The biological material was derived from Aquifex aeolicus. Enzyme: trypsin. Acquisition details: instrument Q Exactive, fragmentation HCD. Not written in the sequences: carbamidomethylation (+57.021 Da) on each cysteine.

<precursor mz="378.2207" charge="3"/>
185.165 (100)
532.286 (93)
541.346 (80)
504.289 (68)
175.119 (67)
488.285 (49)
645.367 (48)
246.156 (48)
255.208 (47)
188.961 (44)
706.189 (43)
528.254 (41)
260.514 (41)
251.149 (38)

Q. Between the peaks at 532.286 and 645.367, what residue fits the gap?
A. The residue matching the gap of 113.081 is leucine or isoleucine (L/I), residue mass 113.084.

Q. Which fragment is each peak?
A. 175.119 = y1; 246.156 = y2; 488.285 = y4; 532.286 = b4; 645.367 = b5; 504.289 = a4

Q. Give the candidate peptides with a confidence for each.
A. {"FREVLEIAR": 0.99}

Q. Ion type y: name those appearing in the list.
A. y1, y2 and y4.

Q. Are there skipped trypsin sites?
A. Uncut after R2; total 1.

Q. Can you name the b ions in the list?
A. b4 and b5.